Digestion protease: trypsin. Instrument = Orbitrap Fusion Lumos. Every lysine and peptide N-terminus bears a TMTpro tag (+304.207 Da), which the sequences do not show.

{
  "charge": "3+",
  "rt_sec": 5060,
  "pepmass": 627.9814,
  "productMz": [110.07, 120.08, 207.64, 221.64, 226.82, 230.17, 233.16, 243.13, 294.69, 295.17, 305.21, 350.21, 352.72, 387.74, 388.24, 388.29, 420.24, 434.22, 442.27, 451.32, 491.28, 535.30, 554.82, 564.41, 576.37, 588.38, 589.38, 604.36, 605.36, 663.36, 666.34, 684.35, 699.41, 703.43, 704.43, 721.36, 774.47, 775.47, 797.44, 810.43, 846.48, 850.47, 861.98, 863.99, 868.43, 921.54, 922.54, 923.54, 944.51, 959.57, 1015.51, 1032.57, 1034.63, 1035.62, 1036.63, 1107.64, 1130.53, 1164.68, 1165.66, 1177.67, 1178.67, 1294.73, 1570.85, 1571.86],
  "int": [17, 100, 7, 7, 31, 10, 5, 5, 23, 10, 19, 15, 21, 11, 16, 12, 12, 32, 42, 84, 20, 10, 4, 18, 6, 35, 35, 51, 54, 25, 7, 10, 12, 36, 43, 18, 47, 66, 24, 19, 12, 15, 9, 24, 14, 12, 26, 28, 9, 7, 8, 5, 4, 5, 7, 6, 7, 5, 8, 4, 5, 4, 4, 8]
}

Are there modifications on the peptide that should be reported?
The answer is no.

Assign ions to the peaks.
535.30 (y4), 721.36 (y6), 868.43 (y7), 1015.51 (y8), 1130.53 (y9), 442.27 (b1), 221.64 (b1++), 295.17 (b2++), 434.22 (b4++), 110.07 (immonium H), 120.08 (immonium F), 305.21 (cleaved tag)

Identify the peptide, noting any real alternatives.
1) HFYDFFGENVFR (very high)
Looks chimeric with: DALVAFLEQHK/3 at m/z 627.04, with 451.32 (y1), 491.28 (b2), 588.38 (y2), 604.36 (b3), 703.43 (b4), 774.47 (b5), 921.54 (b6), 1034.63 (b7)